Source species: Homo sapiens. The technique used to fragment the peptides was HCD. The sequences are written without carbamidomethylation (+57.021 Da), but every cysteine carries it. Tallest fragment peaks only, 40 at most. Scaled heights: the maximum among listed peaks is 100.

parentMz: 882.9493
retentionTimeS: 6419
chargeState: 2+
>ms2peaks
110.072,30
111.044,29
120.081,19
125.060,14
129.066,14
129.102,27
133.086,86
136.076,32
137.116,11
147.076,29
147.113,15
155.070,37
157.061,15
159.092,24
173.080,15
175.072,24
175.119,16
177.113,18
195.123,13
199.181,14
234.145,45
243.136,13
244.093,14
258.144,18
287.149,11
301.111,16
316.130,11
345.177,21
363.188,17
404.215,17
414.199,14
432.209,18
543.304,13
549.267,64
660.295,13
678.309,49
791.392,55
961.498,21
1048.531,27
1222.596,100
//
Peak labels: y11 1222.60 | y4 549.27 | y6 791.39 | y5 678.31 | y2 234.15 | internal SS-28 147.08 | y9 1048.53 | y1-18 129.10 | immonium W 159.09 | internal SS 175.07 | y8 961.50 | y3-18 345.18 | b2 258.14 | y3 363.19 | y1 147.11 | internal SS-18 157.06 | internal LE 243.14 | y5-18 660.30 | internal EW 316.13
Shortlist:
1. [Acetyl]-KSERSSSGLLEWESK (prob. 99%)
PTMs: acetylation on the N-terminus
Chemical formula: C75H121N21O28
Monoisotopic mass: 1763.8690 Da
Bonds covered: 10 of 14
Source protein: Heterogeneous nuclear ribonucleoprotein L (HNRNPL, P14866)
Neutral mass: 1763.884 Da
Order taken from the database: K1-S2, E3-R4, G8-L9